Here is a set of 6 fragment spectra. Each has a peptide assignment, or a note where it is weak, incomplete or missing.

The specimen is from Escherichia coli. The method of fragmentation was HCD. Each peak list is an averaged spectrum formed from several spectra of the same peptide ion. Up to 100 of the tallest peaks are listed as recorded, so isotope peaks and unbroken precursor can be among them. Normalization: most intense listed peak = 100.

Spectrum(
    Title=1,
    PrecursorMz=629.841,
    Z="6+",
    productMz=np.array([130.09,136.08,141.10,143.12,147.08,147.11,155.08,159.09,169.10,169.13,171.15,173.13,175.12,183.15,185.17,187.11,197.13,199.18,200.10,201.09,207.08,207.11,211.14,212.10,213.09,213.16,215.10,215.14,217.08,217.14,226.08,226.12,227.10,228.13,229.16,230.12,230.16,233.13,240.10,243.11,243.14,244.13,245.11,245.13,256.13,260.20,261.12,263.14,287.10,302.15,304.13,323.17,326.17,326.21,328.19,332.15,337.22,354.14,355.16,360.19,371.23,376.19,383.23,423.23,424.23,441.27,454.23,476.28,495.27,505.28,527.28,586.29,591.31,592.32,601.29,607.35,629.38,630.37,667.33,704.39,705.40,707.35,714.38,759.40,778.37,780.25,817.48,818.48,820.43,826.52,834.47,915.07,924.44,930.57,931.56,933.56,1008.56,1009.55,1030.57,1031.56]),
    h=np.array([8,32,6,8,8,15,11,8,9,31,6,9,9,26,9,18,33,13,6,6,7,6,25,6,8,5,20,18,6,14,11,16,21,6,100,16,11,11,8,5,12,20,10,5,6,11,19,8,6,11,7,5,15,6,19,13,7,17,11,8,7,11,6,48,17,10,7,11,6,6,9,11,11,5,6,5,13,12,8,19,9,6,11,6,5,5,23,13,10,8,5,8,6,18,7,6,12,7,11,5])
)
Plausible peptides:
* YAGSLGPLLSQQLIAQGVPASLTN[Deamidated]GINTPDSQIAHLK - 50%
* YAGSLGPLLSQQLIAQGVPASLTNGIN[Deamidated]TPDSQIAHLK - 10%
* other - 40%
The peaks do not settle the modification site.
Peak annotations under the best match: 147.11 [y1] | 260.20 [y2] | 1008.56 [y9] | 759.40 [b8] | 130.09 [y1-NH3] | 207.11 [a2] | 136.08 [imm(Y)] | 1009.55 [y9 M+1]

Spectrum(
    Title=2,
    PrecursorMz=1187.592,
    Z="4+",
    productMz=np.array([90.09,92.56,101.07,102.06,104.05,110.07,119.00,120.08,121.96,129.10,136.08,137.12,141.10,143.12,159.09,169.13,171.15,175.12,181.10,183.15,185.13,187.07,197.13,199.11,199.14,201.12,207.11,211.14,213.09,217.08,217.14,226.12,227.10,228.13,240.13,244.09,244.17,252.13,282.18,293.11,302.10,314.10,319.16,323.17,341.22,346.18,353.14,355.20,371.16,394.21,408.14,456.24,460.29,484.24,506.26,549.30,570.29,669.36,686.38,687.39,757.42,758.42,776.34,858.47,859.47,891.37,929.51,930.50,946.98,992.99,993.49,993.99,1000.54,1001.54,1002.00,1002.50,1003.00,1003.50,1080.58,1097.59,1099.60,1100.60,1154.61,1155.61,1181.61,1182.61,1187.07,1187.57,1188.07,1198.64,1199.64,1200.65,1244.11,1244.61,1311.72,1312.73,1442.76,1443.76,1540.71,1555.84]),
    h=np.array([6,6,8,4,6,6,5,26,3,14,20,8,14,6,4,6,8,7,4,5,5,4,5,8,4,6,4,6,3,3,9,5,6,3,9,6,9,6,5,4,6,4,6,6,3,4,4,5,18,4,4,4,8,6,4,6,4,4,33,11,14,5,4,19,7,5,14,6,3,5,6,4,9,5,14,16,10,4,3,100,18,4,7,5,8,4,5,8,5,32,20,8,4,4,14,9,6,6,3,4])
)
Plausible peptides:
* VVN[Deamidated]DGIKYVIGHLCSSSTQPASDIYEDEGILMITPAATAPELTAR - 70%
* VVNDGIKYVIGHLCSSSTQ[Deamidated]PASDIYEDEGILMITPAATAPELTAR - 20%
The peaks do not settle the modification site.
From protein: Leu/Ile/Val-binding protein (livJ, P0AD96) | Residues: 88-132
Peak annotations under the best match: 175.12 [y1] | 460.29 [y4] | 686.38 [y6] | 757.42 [y7] | 858.47 [y8] | 929.51 [y9] | 1000.54 [y10] | 1097.59 [y11] | 549.30 [y11++] | 1198.64 [y12] | 1311.72 [y13] | 1442.76 [y14] | 1555.84 [y15] | 199.14 [b2] | 1002.00 [b19++] | 669.36 [y6-NH3] | 1080.58 [y11-NH3] | 1181.61 [y12-NH3] | 355.20 [b7-H2O++] | 992.99 [b19-H2O++] | 171.15 [a2] | 181.10 [int(TP-H2O)] | 187.07 [int(EG)] | 199.11 [int(TP)] | 226.12 [int(QP)] | 227.10 [int(PE)] | 240.13 [int(PAA)] | 293.11 [int(YE)] | 302.10 [int(DEG)] | 346.18 [int(MIT)] | 371.16 [int(PASD)] | 408.14 [int(YED)] | 484.24 [int(PASDI)] | 101.07 [imm(Q)] | 102.06 [imm(E)] | 104.05 [imm(M)] | 110.07 [imm(H)] | 136.08 [imm(Y)] | 687.39 [y6 M+1] | 758.42 [y7 M+1] | 859.47 [y8 M+1] | 930.50 [y9 M+1] | 993.49 [b19-H2O++ M+1] | 993.99 [b19-H2O++ M+2] | 1001.54 [y10 M+1] | 1002.50 [b19++ M+1] | 1003.00 [b19++ M+2] | 1003.50 [b19++ M+3] | 1182.61 [y12-NH3 M+1] | 1199.64 [y12 M+1] | 1200.65 [y12 M+2] | 1312.73 [y13 M+1] | 1443.76 [y14 M+1]

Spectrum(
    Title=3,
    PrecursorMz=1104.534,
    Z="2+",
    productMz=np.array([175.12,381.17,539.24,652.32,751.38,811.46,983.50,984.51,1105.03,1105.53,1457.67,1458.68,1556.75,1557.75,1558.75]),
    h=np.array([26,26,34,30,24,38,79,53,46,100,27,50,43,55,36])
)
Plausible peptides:
* WGHSAIVNTSGN[Deamidated]GDC[Carbamidomethyl]HIILR - 90%
Share of listed intensity explained: 71% | From protein: Phospho-2-dehydro-3-deoxyheptonate aldolase, Phe-sensitive (aroG, P0AB91) | Residues: 215-234
Peak annotations: 175.12 [y1] | 811.46 [y6] | 983.50 [y8] | 1457.67 [y13] | 1556.75 [y14] | 381.17 [b3] | 539.24 [b5] | 652.32 [b6] | 751.38 [b7] | 984.51 [y8 M+1] | 1557.75 [y14 M+1] | 1558.75 [y14 M+2]

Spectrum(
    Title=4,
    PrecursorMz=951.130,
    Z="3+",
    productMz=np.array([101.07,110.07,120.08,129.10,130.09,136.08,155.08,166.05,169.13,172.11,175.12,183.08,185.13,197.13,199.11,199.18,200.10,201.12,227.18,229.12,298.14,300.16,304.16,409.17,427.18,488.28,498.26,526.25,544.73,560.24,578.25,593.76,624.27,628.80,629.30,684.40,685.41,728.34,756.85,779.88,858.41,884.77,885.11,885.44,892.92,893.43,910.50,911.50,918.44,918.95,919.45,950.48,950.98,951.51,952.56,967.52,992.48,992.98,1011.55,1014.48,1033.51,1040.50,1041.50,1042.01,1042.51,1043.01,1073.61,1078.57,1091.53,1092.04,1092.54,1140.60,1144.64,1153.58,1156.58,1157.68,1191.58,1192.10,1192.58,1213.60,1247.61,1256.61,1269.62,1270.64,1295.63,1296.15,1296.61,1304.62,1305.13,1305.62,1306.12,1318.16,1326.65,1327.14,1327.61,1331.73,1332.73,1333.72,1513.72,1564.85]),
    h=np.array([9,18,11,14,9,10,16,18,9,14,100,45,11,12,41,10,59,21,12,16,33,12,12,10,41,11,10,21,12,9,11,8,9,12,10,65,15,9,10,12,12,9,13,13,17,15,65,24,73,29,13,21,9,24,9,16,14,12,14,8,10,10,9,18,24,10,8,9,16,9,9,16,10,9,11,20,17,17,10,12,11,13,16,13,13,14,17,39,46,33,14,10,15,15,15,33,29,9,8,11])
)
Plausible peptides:
* AQPEAEVVAQPEPVVEETPEPVAIER plus a potassium ion in place of a proton (+37.956 Da), site not determined - 90%
From protein: Signal recognition particle receptor FtsY (ftsY, P10121) | Residues: 84-109
Peak annotations: 175.12 [y1] | 304.16 [y2] | 488.28 [y4] | 684.40 [y6] | 910.50 [y8] | 1011.55 [y9] | 1140.60 [y10] | 1269.62 [y11] | 1213.60 [y22++] | 1326.65 [y24++] | 884.77 [y24+++] | 200.10 [b2] | 183.08 [b2-NH3] | 409.17 [b4-NH3] | 172.11 [a2] | 298.14 [int(PEA)] | 101.07 [imm(Q)] | 685.41 [y6 M+1] | 885.11 [y24+++ M+1] | 885.44 [y24+++ M+2] | 911.50 [y8 M+1] | 1270.64 [y11 M+1] | 1327.14 [y24++ M+1]

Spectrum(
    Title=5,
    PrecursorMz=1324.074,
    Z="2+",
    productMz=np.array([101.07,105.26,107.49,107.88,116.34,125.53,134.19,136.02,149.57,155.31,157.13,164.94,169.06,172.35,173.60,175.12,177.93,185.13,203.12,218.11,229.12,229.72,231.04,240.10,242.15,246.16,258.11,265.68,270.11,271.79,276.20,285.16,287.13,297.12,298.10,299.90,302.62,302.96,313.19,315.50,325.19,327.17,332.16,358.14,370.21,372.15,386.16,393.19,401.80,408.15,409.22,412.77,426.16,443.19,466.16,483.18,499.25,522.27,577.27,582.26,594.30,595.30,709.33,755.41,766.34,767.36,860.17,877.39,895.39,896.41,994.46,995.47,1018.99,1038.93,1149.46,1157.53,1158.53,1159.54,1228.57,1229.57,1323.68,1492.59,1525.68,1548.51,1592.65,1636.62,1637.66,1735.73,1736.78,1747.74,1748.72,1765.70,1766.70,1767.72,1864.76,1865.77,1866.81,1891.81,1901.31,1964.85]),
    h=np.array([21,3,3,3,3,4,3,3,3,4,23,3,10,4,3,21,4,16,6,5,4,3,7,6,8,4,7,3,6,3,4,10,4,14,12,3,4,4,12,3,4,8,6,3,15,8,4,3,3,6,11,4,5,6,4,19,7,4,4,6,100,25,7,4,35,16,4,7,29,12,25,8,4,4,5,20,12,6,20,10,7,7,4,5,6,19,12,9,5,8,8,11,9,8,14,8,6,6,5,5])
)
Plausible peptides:
* ALQGEQGVVEC[Glutathione]AYVEGDGQYAR - 99%
Share of listed intensity explained: 66% | From protein: Malate dehydrogenase (mdh, P61889) | Residues: 241-262
Peak annotations: 175.12 [y1] | 246.16 [y2] | 409.22 [y3] | 594.30 [y5] | 709.33 [y6] | 766.34 [y7] | 895.39 [y8] | 994.46 [y9] | 1157.53 [y10] | 1228.57 [y11] | 1636.62 [y12] | 1765.70 [y13] | 1864.76 [y14] | 185.13 [b2] | 313.19 [b3] | 370.21 [b4] | 499.25 [b5] | 577.27 [y5-NH3] | 877.39 [y8-H2O] | 1735.73 [b14-NH3] | 157.13 [a2] | 229.12 [int(VE)] | 240.10 [int(EQ-H2O)] | 242.15 [int(LQ)] | 258.11 [int(EQ)] | 285.16 [int(QGV)] | 358.14 [int(GDGQ)] | 372.15 [int(GEQG)] | 443.19 [int(QGEQ)] | 101.07 [imm(Q)] | 595.30 [y5 M+1] | 767.36 [y7 M+1] | 896.41 [y8 M+1] | 995.47 [y9 M+1] | 1158.53 [y10 M+1] | 1159.54 [y10 M+2] | 1229.57 [y11 M+1] | 1766.70 [y13 M+1] | 1767.72 [y13 M+2] | 1865.77 [y14 M+1] | 1866.81 [y14 M+2]

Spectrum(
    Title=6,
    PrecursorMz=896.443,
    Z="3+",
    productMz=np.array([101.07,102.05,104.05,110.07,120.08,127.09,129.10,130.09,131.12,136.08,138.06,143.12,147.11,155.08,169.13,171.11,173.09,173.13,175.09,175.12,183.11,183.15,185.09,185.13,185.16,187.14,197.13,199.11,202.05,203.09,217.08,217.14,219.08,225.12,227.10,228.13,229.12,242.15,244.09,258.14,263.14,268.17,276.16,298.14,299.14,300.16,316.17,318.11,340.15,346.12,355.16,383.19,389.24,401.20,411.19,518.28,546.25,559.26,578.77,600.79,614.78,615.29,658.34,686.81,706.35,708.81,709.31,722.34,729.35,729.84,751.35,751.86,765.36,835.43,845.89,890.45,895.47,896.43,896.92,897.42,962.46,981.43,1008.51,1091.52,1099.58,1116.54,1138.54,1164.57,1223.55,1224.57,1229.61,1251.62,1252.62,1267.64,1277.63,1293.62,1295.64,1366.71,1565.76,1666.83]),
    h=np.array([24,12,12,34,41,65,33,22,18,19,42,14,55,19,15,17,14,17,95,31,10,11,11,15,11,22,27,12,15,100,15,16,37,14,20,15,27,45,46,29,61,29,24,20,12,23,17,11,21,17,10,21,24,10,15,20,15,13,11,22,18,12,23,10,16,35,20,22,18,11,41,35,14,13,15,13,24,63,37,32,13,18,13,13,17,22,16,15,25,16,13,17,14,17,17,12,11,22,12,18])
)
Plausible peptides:
* AMLQDIATLTGGTVISEEIGM[Oxidation]ELEK and a sodium ion in place of a proton (+21.982 Da), position not fixed by the fragments - 90%
From protein: Chaperonin GroEL (groEL, P0A6F5) | Residues: 287-311
Peak annotations: 147.11 [y1] | 276.16 [y2] | 389.24 [y3] | 518.28 [y4] | 722.34 [y6] | 835.43 [y7] | 1008.51 [y19++] | 203.09 [b2] | 316.17 [b3] | 559.26 [b5] | 129.10 [y1-H2O] | 130.09 [y1-NH3] | 258.14 [y2-H2O] | 658.34 [y6-CH4SO] | 1138.54 [y10-CH4SO] | 1251.62 [y11-CH4SO] | 1565.76 [y15-CH4SO] | 1666.83 [y16-CH4SO] | 175.09 [a2] | 890.45 [prec-H2O+++] | 300.16 [int(DIA)] | 401.20 [int(DIAT)] | 101.07 [imm(Q)] | 102.05 [imm(E)] | 104.05 [imm(M)] | 1252.62 [y11-CH4SO M+1]